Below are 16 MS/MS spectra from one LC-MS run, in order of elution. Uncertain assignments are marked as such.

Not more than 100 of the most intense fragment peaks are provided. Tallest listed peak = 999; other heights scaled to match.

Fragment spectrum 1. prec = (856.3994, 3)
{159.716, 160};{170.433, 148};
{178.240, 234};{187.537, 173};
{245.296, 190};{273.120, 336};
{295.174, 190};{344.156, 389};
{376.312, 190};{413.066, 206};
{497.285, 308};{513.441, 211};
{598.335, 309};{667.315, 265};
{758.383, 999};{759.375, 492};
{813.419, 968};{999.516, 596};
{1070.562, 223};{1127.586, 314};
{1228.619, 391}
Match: ASNAST(+79.97)PTKGNTETGASVSQTNHVK
ID confidence: 0.50
Alternative assignments: ASNASTPT(+79.97)KGNTETGASVSQTNHVK, probability 0.20; ASNAS(+79.97)TPTKGNTETGASVSQTNHVK, probability 0.10; ASNASTPTKGNT(+79.97)ETGASVSQTNHVK, probability 0.05
Positional isomers that this scan does not fully resolve.
Observed mass: 2566.176 Da
Identified fragments, assuming the first: 273.120 -> b3, 344.156 -> b4, 497.285 -> y4, 598.335 -> y5, 813.419 -> y7, 999.516 -> y9, 1070.562 -> y10, 1127.586 -> y11, 1228.619 -> y12

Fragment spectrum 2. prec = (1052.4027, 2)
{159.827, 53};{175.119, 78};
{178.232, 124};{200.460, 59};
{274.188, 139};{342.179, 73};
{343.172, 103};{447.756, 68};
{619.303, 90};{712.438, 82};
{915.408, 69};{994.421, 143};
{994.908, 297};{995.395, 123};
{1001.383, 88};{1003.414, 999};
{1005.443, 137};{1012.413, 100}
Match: RADS(+79.97)ESEEDEQESEEVR
ID confidence: 0.50
Alternative assignments: RADSES(+79.97)EEDEQESEEVR, probability 0.40
Positional isomers that this scan does not fully resolve.
Observed mass: 2102.791 Da
Identified fragments, assuming the first: 175.119 -> y1, 274.188 -> y2, 343.172 -> b3, 619.303 -> y5, 1001.383 -> b9-H3PO4, 1003.414 -> p-H3PO4^2, 1005.443 -> y8

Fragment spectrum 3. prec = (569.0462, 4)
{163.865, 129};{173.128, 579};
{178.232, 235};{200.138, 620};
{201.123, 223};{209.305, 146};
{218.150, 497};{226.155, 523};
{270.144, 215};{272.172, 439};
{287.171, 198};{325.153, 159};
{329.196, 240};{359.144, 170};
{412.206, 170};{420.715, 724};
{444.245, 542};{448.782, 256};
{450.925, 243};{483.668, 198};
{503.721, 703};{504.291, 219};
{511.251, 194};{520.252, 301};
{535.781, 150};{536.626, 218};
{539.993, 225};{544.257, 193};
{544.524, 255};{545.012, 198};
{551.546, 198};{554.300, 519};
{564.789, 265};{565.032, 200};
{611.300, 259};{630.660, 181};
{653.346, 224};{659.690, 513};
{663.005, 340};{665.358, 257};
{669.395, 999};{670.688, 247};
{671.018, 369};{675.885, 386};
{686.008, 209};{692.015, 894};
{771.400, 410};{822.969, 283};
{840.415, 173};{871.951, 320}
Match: AKSPM(+15.99)PKS(+79.97)PVEEVKPKPEAK
ID confidence: 0.90
Alternative assignments: none in contention
Modified residues: oxidation on M5 and phosphorylation on S8
Observed mass: 2272.156 Da
Identified fragments: 200.138 -> b2, 201.123 -> y2-NH3, 218.150 -> y2, 226.155 -> internal PK, 270.144 -> b3-NH3, 287.171 -> b3, 444.245 -> y4, 448.782 -> y8^2, 450.925 -> y12^3, 504.291 -> y9-H2O^2, 564.789 -> p-NH3^4, 630.660 -> y16^3, 663.005 -> y17^3, 669.395 -> y6, 675.885 -> y12^2, 686.008 -> b18^3, 692.015 -> y18^3, 822.969 -> y15-H3PO4^2, 871.951 -> y15^2

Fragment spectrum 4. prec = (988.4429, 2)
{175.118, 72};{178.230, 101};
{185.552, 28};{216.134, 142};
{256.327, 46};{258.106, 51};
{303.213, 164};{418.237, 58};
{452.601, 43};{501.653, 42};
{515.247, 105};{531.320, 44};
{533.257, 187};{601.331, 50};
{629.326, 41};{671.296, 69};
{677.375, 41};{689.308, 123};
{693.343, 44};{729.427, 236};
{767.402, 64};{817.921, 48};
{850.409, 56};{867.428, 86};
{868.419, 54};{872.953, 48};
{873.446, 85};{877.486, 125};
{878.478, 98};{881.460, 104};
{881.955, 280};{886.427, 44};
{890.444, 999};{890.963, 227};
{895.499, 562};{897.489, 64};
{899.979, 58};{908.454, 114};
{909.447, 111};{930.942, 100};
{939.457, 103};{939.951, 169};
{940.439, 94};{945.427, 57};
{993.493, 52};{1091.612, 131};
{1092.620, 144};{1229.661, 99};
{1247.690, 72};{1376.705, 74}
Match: TSSKESS(+79.97)PVPS(+79.97)PTLDRK
ID confidence: 0.75
Alternative assignments: TSSKES(+79.97)SPVPS(+79.97)PTLDRK, probability 0.10
Positional isomers that this scan does not fully resolve.
Observed mass: 1974.871 Da
Identified fragments, assuming the first: 258.106 -> b3-H2O, 303.213 -> y2, 418.237 -> y3, 515.247 -> b5-H2O, 531.320 -> y4, 533.257 -> b5, 689.308 -> b7-H3PO4, 729.427 -> y6, 895.499 -> y8-H3PO4, 939.457 -> p-H3PO4^2, 939.951 -> p-H3PO4^2 iso1, 993.493 -> y8, 1091.612 -> y10-H3PO4, 1092.620 -> y10-H3PO4 iso1

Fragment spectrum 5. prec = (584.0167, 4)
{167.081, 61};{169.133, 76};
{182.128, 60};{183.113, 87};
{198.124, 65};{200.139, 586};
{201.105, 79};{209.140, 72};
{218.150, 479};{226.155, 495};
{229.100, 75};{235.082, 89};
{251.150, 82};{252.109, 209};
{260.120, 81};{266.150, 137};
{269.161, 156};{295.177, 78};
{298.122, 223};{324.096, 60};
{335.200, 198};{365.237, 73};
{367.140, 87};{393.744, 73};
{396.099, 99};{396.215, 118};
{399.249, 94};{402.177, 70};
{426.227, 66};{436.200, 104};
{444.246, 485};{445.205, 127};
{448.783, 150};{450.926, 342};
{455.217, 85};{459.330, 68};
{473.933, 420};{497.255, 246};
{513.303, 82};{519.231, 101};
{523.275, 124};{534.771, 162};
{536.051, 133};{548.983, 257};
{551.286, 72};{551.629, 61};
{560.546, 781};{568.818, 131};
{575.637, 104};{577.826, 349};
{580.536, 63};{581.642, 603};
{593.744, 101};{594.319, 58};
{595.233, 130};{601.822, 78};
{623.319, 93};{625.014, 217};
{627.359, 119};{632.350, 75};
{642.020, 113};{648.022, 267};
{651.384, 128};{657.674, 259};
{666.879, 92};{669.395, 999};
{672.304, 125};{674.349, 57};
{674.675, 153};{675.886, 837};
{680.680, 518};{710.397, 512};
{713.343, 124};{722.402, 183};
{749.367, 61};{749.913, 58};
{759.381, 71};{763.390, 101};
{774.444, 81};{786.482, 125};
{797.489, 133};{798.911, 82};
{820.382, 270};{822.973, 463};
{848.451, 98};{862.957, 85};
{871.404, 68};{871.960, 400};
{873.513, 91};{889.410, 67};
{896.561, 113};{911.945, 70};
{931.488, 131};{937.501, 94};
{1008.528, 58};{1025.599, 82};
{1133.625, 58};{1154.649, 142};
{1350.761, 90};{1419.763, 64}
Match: NHPGSDTS(+79.97)PEAEASSGGGGVALKK
ID confidence: 0.30
Alternative assignments: NHPGS(+79.97)DTSPEAEASSGGGGVALKK, probability 0.15; NHPGSDT(+79.97)SPEAEASSGGGGVALKK, probability 0.10
Positional isomers that this scan does not fully resolve.
Observed mass: 2332.038 Da
Identified fragments, assuming the first: 235.082 -> b2-NH3, 252.109 -> b2, 365.237 -> y8^2, 393.744 -> y9^2, 459.330 -> y4, 786.482 -> y9, 873.513 -> y10

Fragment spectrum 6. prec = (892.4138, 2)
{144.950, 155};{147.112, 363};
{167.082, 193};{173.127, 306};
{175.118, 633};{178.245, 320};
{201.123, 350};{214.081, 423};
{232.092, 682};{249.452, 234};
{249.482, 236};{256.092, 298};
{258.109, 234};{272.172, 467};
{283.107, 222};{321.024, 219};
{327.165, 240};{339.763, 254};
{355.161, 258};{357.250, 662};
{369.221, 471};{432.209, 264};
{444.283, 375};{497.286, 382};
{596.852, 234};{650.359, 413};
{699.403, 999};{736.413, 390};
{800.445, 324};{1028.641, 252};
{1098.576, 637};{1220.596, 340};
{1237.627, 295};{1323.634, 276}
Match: SGSLSSS(+79.97)PSNTPSASPLK
ID confidence: 0.65
Alternative assignments: SGSLSS(+79.97)SPSNTPSASPLK, probability 0.20
Positional isomers that this scan does not fully resolve.
Observed mass: 1782.813 Da
Identified fragments, assuming the first: 147.112 -> y1, 173.127 -> internal SL-CO, 201.123 -> internal SL, 214.081 -> b3-H2O, 232.092 -> b3, 327.165 -> b4-H2O, 357.250 -> y3, 432.209 -> b5, 444.283 -> y4, 699.403 -> y7, 800.445 -> y8, 1098.576 -> y11

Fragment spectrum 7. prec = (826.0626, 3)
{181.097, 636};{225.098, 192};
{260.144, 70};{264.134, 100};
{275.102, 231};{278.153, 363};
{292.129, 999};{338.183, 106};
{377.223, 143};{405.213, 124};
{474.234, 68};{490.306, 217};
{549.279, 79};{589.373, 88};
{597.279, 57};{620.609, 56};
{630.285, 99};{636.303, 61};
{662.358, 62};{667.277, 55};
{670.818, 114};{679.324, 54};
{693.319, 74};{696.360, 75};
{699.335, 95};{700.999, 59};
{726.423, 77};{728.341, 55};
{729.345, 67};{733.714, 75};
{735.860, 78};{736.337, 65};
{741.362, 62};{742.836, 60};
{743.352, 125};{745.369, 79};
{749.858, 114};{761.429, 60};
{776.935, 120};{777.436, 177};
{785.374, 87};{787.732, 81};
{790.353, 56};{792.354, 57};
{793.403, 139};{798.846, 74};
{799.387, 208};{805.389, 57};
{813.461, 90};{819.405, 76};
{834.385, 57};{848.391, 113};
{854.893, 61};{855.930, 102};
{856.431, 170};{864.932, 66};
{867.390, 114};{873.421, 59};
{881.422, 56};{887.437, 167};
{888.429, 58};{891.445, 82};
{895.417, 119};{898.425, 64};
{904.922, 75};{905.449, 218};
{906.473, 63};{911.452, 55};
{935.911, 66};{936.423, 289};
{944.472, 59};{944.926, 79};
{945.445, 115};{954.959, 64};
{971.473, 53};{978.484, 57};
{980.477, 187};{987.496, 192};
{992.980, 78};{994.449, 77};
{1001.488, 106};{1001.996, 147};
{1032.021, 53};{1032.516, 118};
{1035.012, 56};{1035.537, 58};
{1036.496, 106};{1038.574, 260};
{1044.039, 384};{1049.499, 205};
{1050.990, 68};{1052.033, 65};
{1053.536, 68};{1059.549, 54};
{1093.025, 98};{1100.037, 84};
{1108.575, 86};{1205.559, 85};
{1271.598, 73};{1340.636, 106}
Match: YQLSIHEREDS(+79.97)PQSHVLVMK
ID confidence: 0.99
Alternative assignments: none in contention
Modified residues: phosphorylation on S11
Observed mass: 2475.166 Da
Identified fragments: 225.098 -> internal SH, 260.144 -> y2-H2O, 264.134 -> a2, 275.102 -> b2-NH3, 278.153 -> y2, 292.129 -> b2, 338.183 -> internal SIH, 377.223 -> y3, 405.213 -> b3, 474.234 -> b4-H2O, 490.306 -> y4, 549.279 -> internal PQSHV, 589.373 -> y5, 636.303 -> b10^2, 662.358 -> internal PQSHVL, 670.818 -> b11-H3PO4^2, 793.403 -> p-H3PO4^3, 813.461 -> y7, 887.437 -> y15-H3PO4^2, 895.417 -> b15-H3PO4^2, 936.423 -> y15^2, 987.496 -> y17-H3PO4^2, 1001.488 -> b17-H3PO4^2, 1001.996 -> b17-H3PO4^2 iso1, 1038.574 -> y9, 1044.039 -> y18-H3PO4^2, 1093.025 -> y18^2, 1271.598 -> b10

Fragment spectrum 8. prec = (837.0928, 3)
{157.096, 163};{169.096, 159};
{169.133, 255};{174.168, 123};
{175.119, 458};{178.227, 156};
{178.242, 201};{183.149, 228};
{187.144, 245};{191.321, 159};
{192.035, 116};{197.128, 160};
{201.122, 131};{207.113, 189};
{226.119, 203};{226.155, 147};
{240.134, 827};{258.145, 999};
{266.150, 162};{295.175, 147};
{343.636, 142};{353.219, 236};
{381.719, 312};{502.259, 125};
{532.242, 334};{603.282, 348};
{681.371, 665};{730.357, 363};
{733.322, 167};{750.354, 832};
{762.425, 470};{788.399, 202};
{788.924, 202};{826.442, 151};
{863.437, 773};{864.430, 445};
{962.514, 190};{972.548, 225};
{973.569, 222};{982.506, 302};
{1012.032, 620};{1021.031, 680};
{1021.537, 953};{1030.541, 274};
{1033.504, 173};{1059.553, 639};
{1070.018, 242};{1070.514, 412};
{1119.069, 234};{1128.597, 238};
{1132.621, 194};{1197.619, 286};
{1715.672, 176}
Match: GVTIPYRPKPSSS(+79.97)PVIFAGGQDR
ID confidence: 0.75
Alternative assignments: GVTIPYRPKPSS(+79.97)SPVIFAGGQDR, probability 0.15; GVTIPYRPKPS(+79.97)SSPVIFAGGQDR, probability 0.10
Positional isomers that this scan does not fully resolve.
Observed mass: 2508.257 Da
Identified fragments, assuming the first: 157.096 -> b2, 169.133 -> internal PV-CO, 175.119 -> y1, 197.128 -> internal PV, 201.122 -> internal VT, 226.155 -> internal PK, 240.134 -> b3-H2O, 258.145 -> b3, 353.219 -> b4-H2O, 532.242 -> y5, 603.282 -> y6, 733.322 -> y7-NH3, 750.354 -> y7, 863.437 -> y8, 962.514 -> y9, 1021.031 -> y19-H3PO4^2, 1021.537 -> y19-H3PO4^2 iso1, 1059.553 -> y10, 1070.018 -> y19^2, 1070.514 -> y19^2 iso1, 1119.069 -> b22-H3PO4^2

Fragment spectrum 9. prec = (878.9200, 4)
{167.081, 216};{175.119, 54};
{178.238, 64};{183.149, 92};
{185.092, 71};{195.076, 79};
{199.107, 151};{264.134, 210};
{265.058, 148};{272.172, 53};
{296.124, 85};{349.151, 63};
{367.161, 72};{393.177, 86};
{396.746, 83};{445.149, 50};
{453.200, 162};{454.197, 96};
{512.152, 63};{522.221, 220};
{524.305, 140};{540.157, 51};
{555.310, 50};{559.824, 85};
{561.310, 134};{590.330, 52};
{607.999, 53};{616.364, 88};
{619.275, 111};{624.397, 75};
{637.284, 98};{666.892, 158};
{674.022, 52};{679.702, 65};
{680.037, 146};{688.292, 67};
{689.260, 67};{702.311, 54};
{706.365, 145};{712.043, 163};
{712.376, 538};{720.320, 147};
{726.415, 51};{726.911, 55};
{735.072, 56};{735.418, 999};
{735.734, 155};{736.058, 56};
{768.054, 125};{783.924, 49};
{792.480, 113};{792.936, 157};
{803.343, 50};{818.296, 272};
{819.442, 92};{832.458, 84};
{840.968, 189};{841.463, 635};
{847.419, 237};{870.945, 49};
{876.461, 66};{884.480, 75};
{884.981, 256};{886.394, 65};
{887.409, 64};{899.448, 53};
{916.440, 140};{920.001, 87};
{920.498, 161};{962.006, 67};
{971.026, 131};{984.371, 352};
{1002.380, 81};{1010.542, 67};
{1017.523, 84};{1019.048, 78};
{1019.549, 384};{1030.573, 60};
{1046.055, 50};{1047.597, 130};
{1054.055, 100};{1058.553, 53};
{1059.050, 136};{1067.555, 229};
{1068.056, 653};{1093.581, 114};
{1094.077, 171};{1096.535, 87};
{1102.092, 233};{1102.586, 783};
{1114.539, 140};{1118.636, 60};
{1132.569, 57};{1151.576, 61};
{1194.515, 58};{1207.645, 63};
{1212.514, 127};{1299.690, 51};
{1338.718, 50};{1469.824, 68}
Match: TPS(+79.97)PPEEPSPLPS(+79.97)PTASPNHTLAPASPAPVRPR
ID confidence: 0.85
Alternative assignments: T(+79.97)PSPPEEPSPLPS(+79.97)PTASPNHTLAPASPAPVRPR, probability 0.05
Positional isomers that this scan does not fully resolve.
Modified residues: phosphorylation on S3 and phosphorylation on S13
Observed mass: 3511.651 Da
Identified fragments, assuming the first: 175.119 -> y1, 199.107 -> b2, 272.172 -> y2, 396.746 -> y7^2, 445.149 -> b4-H2O, 453.200 -> internal PPEE, 524.305 -> y10^2, 559.824 -> y11^2, 616.364 -> y12^2, 624.397 -> y5, 637.284 -> internal PPEEPS, 666.892 -> y13^2, 679.702 -> y20^3, 680.037 -> y20^3 iso1, 689.260 -> b6, 720.320 -> b7-H3PO4, 726.415 -> y14-H2O^2, 726.911 -> y14-NH3^2, 735.418 -> y14^2, 783.924 -> y15-NH3^2, 792.480 -> y7, 818.296 -> b7, 832.458 -> y16-NH3^2, 840.968 -> y16^2, 884.480 -> y17^2, 920.001 -> y18^2, 920.498 -> y18^2 iso1, 962.006 -> y19-NH3^2, 984.371 -> b9-H2O, 1002.380 -> b9, 1010.542 -> y20-NH3^2, 1019.048 -> y20^2, 1030.573 -> y10-NH3, 1047.597 -> y10, 1102.092 -> y22-H3PO4^2, 1114.539 -> b11-H3PO4, 1118.636 -> y11, 1194.515 -> b11-H2O, 1212.514 -> b11, 1469.824 -> y14

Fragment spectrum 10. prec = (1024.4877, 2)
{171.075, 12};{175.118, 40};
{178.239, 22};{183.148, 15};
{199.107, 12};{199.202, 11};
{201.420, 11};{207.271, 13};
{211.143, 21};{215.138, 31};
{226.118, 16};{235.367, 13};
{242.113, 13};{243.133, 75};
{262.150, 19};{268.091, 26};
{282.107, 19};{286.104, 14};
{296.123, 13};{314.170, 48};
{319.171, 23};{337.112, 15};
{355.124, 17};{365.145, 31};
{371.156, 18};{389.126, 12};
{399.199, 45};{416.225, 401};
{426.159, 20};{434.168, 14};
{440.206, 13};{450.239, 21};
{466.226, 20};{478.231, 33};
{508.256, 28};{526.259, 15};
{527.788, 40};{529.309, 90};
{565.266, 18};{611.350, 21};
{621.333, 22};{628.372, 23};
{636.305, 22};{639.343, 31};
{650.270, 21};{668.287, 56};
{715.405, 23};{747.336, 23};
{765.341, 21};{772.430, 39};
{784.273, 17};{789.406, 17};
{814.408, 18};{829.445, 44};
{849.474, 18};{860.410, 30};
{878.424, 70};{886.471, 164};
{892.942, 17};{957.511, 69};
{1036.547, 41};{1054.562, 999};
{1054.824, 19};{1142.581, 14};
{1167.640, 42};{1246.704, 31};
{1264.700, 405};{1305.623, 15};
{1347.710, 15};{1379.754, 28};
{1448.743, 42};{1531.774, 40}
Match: LEASTS(+79.97)DPLPAGGGSVLPGSR
ID confidence: 0.70
Alternative assignments: LEAS(+79.97)TSDPLPAGGGSVLPGSR, probability 0.15; LEAST(+79.97)SDPLPAGGGSVLPGSR, probability 0.15
Positional isomers that this scan does not fully resolve.
Observed mass: 2046.961 Da
Identified fragments, assuming the first: 175.118 -> y1, 183.148 -> internal PL-CO, 211.143 -> internal PL, 215.138 -> a2, 226.118 -> internal PAG, 242.113 -> internal PGS, 243.133 -> b2, 262.150 -> y2, 314.170 -> b3, 319.171 -> y3, 399.199 -> y4-NH3, 416.225 -> y4, 527.788 -> y12^2, 529.309 -> y5, 611.350 -> y6-NH3, 628.372 -> y6, 715.405 -> y7, 765.341 -> y16-NH3^2, 772.430 -> y8, 784.273 -> b7, 829.445 -> y9, 886.471 -> y10, 957.511 -> y11, 1036.547 -> y12-H2O, 1054.562 -> y12, 1167.640 -> y13, 1246.704 -> y14-H2O, 1264.700 -> y14, 1448.743 -> y16-H3PO4

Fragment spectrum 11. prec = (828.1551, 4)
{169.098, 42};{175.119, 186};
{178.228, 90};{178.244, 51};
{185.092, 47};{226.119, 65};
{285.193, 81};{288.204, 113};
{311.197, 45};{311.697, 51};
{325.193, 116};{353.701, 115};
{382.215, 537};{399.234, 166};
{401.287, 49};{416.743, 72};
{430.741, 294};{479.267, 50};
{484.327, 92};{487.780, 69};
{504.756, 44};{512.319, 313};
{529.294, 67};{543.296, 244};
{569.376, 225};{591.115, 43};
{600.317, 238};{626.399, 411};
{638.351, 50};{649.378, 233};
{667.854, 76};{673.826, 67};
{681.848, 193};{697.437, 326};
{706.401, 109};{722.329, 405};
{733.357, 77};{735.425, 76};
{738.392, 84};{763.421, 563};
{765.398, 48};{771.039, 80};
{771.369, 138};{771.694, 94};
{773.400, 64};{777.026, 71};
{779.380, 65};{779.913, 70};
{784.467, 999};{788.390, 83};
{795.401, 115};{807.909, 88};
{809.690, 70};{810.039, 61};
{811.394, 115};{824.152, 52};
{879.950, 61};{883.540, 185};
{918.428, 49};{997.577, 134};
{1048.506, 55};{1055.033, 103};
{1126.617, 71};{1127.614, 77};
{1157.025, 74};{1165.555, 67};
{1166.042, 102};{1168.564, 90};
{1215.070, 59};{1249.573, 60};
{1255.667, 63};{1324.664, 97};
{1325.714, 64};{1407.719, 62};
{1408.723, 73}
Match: RLEIHGGPPQNYISSHTS(+79.97)EENVSAGPAILR
ID confidence: 0.30
Alternative assignments: RLEIHGGPPQNYISS(+79.97)HTSEENVSAGPAILR, probability 0.30; RLEIHGGPPQNYIS(+79.97)SHTSEENVSAGPAILR, probability 0.20; RLEIHGGPPQNYISSHT(+79.97)SEENVSAGPAILR, probability 0.15
Positional isomers that this scan does not fully resolve.
Observed mass: 3308.591 Da
Identified fragments, assuming the first: 169.098 -> internal PA, 175.119 -> y1, 226.119 -> internal PQ, 285.193 -> y5^2, 288.204 -> y2, 325.193 -> b5^2, 353.701 -> b6^2, 382.215 -> b7^2, 399.234 -> b3, 401.287 -> y3, 430.741 -> b8^2, 479.267 -> b9^2, 484.327 -> a4, 512.319 -> b4, 543.296 -> b10^2, 569.376 -> y5, 600.317 -> b11^2, 626.399 -> y6, 649.378 -> b5, 681.848 -> b12^2, 697.437 -> y7, 706.401 -> b6, 735.425 -> a7, 738.392 -> b13^2, 763.421 -> b7, 773.400 -> b14-NH3^2, 784.467 -> y8, 809.690 -> b21^3, 883.540 -> y9, 997.577 -> y10, 1126.617 -> y11, 1127.614 -> y11 iso1, 1157.025 -> b20^2, 1255.667 -> y12

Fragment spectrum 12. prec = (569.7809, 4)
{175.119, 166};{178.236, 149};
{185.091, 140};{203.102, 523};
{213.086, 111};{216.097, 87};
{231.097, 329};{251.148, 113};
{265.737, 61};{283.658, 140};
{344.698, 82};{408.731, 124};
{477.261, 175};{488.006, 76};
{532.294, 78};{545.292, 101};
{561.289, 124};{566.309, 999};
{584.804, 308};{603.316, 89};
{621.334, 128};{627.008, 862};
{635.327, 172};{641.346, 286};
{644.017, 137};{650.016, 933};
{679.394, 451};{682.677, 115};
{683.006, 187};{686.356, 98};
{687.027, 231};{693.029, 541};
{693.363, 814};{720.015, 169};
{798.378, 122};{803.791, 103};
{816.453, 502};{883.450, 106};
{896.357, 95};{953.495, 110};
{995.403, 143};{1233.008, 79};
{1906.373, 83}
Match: TES(+79.97)PRTSGVLSQHHLPFFR
ID confidence: 0.70
Alternative assignments: TESPRTS(+79.97)GVLSQHHLPFFR, probability 0.15; TESPRT(+79.97)SGVLSQHHLPFFR, probability 0.10
Positional isomers that this scan does not fully resolve.
Observed mass: 2275.094 Da
Identified fragments, assuming the first: 175.119 -> y1, 203.102 -> a2, 213.086 -> b2-H2O, 216.097 -> internal SQ, 231.097 -> b2, 251.148 -> internal HL, 283.658 -> y4^2, 408.731 -> y6^2, 477.261 -> y7^2, 545.292 -> p-H3PO4^4, 566.309 -> y4, 584.804 -> y9^2, 627.008 -> y16^3, 641.346 -> y10^2, 679.394 -> y5, 682.677 -> y17^3, 683.006 -> y17^3 iso1, 798.378 -> b8-H3PO4, 816.453 -> y6, 896.357 -> b8

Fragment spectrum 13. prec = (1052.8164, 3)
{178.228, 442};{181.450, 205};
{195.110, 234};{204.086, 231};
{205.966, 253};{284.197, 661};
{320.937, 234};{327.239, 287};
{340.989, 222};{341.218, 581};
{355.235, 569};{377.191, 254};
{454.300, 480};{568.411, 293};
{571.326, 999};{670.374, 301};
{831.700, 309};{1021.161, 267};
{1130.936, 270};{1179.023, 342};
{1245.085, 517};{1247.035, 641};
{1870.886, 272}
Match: LGLAVIHGEAQC(+57.02)TELDMDDGRHS(+79.97)PPMVK
ID confidence: 0.55
Alternative assignments: LGLAVIHGEAQC(+57.02)T(+79.97)ELDMDDGRHSPPMVK, probability 0.05
Positional isomers that this scan does not fully resolve.
Observed mass: 3155.427 Da
Identified fragments, assuming the first: 284.197 -> b3, 327.239 -> a4, 341.218 -> internal GLAV, 355.235 -> b4, 454.300 -> b5, 571.326 -> y5

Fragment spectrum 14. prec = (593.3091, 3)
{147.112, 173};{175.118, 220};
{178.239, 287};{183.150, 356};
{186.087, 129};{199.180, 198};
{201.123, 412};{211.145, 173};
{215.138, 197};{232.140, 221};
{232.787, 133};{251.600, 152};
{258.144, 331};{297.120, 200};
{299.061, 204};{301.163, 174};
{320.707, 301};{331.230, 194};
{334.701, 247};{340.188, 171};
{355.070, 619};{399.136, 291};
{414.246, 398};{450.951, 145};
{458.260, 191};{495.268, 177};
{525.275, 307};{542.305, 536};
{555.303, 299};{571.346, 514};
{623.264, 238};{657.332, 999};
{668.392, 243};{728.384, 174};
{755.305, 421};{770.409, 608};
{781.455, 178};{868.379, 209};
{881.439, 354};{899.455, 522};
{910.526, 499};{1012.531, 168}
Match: IKESLPIELDQLS(+79.97)GR
ID confidence: 0.99
Alternative assignments: none in contention
Modified residues: phosphorylation on S13
Observed mass: 1776.905 Da
Identified fragments: 175.118 -> y1, 183.150 -> internal LP-CO, 201.123 -> internal SL, 211.145 -> internal LP, 232.140 -> y2, 258.144 -> internal KE, 301.163 -> y3-H3PO4, 334.701 -> b6^2, 340.188 -> internal PIE, 399.136 -> y3, 414.246 -> y4-H3PO4, 458.260 -> b4, 542.305 -> y5-H3PO4, 555.303 -> y10-H3PO4^2, 571.346 -> b5, 623.264 -> y5-NH3, 657.332 -> y6-H3PO4, 668.392 -> b6, 755.305 -> y6, 770.409 -> y7-H3PO4, 868.379 -> y7, 899.455 -> y8-H3PO4, 910.526 -> b8, 1012.531 -> y9-H3PO4

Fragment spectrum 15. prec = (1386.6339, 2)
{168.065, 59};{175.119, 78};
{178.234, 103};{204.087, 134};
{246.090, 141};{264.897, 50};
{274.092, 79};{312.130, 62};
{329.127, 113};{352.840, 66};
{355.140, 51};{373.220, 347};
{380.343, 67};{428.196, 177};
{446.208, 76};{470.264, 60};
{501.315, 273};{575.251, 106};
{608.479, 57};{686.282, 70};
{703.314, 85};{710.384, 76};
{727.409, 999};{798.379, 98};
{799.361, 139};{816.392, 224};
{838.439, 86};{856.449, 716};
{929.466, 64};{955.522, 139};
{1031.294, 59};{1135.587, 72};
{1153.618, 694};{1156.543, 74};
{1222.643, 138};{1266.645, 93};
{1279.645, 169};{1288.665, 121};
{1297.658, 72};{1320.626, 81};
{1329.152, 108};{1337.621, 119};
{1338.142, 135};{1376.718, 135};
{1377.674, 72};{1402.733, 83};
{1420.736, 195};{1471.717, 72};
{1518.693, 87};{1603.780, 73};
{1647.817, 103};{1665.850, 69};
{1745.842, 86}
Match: NMTVEQLLTGS(+79.97)PTS(+79.97)PTVEPEKPTR
ID confidence: 0.85
Alternative assignments: NMTVEQLLT(+79.97)GSPTS(+79.97)PTVEPEKPTR, probability 0.15
Positional isomers that this scan does not fully resolve.
Modified residues: phosphorylation on S11 and phosphorylation on S14
Observed mass: 2771.253 Da
Identified fragments, assuming the first: 175.119 -> y1, 246.090 -> b2, 329.127 -> b3-H2O, 373.220 -> y3, 428.196 -> b4-H2O, 446.208 -> b4, 470.264 -> internal VEQL, 501.315 -> y4, 575.251 -> b5, 686.282 -> b6-NH3, 703.314 -> b6, 710.384 -> y6-NH3, 727.409 -> y6, 798.379 -> b7-H2O, 799.361 -> b7-NH3, 816.392 -> b7, 838.439 -> y7-H2O, 856.449 -> y7, 929.466 -> b8, 955.522 -> y8, 1153.618 -> y10, 1222.643 -> y11-H3PO4, 1320.626 -> y11, 1420.736 -> y13-H3PO4

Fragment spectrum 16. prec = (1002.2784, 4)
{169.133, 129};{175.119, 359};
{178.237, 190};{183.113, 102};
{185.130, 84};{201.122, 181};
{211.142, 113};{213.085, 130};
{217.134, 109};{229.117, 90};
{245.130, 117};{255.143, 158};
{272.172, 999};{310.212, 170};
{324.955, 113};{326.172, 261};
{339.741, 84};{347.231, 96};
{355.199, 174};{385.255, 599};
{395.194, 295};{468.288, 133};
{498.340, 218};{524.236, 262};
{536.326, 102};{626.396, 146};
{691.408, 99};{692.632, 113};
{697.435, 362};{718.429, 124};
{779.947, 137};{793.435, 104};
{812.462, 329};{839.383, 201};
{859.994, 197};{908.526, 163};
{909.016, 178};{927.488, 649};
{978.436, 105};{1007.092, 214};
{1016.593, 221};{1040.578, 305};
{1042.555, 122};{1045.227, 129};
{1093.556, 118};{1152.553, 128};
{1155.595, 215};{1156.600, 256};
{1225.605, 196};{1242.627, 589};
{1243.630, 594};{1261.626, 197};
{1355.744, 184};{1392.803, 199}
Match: SAPVLIHTSKPFLPDIVLT(+79.97)PLSDELSDIDDAQILPR
ID confidence: 0.35
Alternative assignments: SAPVLIHTS(+79.97)KPFLPDIVLTPLSDELSDIDDAQILPR, probability 0.30; SAPVLIHT(+79.97)SKPFLPDIVLTPLSDELSDIDDAQILPR, probability 0.10; SAPVLIHTSKPFLPDIVLTPLS(+79.97)DELSDIDDAQILPR, probability 0.10
Positional isomers that this scan does not fully resolve.
Observed mass: 4005.084 Da
Identified fragments, assuming the first: 175.119 -> y1, 183.113 -> internal LS-H2O, 201.122 -> internal LS, 211.142 -> internal LP, 213.085 -> internal PD, 217.134 -> internal PF-CO, 229.117 -> internal DI, 245.130 -> internal PF, 255.143 -> y2-NH3, 272.172 -> y2, 310.212 -> internal PVL, 326.172 -> internal LPD, 355.199 -> b4, 385.255 -> y3, 468.288 -> b5, 498.340 -> y4, 626.396 -> y5, 697.435 -> y6, 718.429 -> b7, 793.435 -> b15-H2O^2, 812.462 -> y7, 908.526 -> b17^2, 927.488 -> y8, 1016.593 -> b10-H2O, 1040.578 -> y9, 1155.595 -> y10, 1156.600 -> y10 iso1, 1225.605 -> y11-NH3, 1242.627 -> y11, 1243.630 -> y11 iso1

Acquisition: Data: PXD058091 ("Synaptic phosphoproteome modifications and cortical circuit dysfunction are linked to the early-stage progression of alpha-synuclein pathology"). Source organism: Mus musculus. Conditions of this sample: strain: C57; material: sensorimotor cortex homogenate; treatment: alpha-synuclein preformed fibrils; time: 3 months post-injection; extract: phosphopeptide enrichment (PolyMAC). Protease: trypsin. Acquired on Orbitrap Fusion Lumos with HCD.